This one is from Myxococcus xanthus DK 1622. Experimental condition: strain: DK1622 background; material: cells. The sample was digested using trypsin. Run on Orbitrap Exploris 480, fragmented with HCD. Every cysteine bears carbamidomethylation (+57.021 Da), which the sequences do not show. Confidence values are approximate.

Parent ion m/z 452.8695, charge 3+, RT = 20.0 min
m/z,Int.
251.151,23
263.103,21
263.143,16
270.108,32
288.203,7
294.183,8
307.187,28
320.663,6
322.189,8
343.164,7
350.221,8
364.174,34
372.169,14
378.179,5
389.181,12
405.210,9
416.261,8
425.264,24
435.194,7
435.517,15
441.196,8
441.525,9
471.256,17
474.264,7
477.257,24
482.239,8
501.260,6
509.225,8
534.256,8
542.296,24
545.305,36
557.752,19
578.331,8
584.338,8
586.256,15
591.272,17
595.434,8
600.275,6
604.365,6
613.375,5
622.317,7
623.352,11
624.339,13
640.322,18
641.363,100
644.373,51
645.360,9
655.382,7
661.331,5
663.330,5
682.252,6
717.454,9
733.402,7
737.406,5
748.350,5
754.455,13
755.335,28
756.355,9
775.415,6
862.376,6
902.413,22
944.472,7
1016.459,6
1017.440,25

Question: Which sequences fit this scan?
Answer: GQGPDFDYLHAH
Confidence in the match: 99%
Lower-ranked matches: -

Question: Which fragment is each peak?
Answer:
m/z 270.108: internal GPD
m/z 320.663: y5^2
m/z 322.189: internal LHA
m/z 364.174: y3
m/z 372.169: y9^3
m/z 378.179: y6^2
m/z 477.257: y4
m/z 509.225: y8^2
m/z 557.752: y9^2
m/z 586.256: y10^2
m/z 640.322: y5
m/z 755.335: y6
m/z 902.413: y7
m/z 1017.440: y8